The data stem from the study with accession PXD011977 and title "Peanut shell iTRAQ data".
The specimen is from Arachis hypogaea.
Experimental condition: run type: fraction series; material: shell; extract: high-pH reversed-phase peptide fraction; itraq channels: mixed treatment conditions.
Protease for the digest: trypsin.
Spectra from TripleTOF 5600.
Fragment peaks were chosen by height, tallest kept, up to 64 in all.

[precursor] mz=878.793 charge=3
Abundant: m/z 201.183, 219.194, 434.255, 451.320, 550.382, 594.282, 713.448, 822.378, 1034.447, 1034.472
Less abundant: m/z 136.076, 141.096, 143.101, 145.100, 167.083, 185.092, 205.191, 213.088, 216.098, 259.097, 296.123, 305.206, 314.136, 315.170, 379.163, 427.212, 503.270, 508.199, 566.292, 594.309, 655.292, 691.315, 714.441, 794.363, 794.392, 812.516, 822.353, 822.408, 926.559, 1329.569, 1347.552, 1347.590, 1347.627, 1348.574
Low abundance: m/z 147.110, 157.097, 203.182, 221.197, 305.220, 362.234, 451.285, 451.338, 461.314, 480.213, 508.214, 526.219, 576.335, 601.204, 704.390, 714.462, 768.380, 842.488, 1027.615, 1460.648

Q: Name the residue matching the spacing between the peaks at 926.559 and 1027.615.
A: The two peaks differ by 101.056; this matches threonine (T), residue mass 101.048.

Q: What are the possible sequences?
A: [+304.2054]-EC[+57.0215]PMPDPSELFTNVYVK[+304.2054] (confidence 99%)

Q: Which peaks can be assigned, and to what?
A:
  136.08 immonium Y
  157.10 int. PS-CO
  167.08 int. PS-H2O
  185.09 int. PS
  213.09 int. PD
  216.10 int. TN
  296.12 int. PSE-H2O
  314.14 int. PSE
  434.26 b1+
  451.32 y1+
  550.38 y2+
  566.29 a2+
  594.28 b2+
  713.45 y3+
  812.52 y4+
  822.38 b4+
  926.56 y5+
  1027.62 y6+
  1034.45 b6+
  1329.57 b9-H2O+
  1347.59 b9+
  1460.65 b10+